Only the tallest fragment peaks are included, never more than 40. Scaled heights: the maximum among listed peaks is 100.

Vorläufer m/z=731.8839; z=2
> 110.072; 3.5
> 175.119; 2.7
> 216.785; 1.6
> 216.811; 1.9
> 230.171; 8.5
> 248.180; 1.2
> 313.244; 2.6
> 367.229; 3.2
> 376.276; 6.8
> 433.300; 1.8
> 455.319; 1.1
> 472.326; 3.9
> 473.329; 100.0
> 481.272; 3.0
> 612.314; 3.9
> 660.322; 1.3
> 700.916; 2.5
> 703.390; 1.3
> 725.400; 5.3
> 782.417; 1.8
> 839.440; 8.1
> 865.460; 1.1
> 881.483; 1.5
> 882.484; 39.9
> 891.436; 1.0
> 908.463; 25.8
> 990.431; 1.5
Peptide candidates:
- (tmt)-HNMLGGC(triox)PK(tmt) (90%)
Modified residues: a TMT 6/10/11-plex tag on the N-terminus, trioxidation on C7 and a TMT 6/10/11-plex tag on K9; Intensity explained: 62%; From protein: Glutathione S-transferase class-mu 26 kDa isozyme (P08515); Protein's organism: Schistosoma japonicum; Observed mass: 1461.753 Da; Order not fixed by the main ion series: none
Assigned peaks: 110.07 (imm(H)) | 230.17 (whole tag) | 367.23 (b1) | 376.28 (y1) | 455.32 (y2-H2O) | 473.33 (y2) | 481.27 (b2) | 612.31 (b3) | 725.40 (b4) | 782.42 (b5) | 839.44 (b6) | 990.43 (b7)

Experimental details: In terms of species, the sample is from Rattus norvegicus. Recorded for this sample: material: adenohypophysis; multiplexed conditions: negative control and GnRH (gonadorelin) treated. Proteolysis: trypsin. How were the spectra acquired? On Q Exactive HF, using HCD.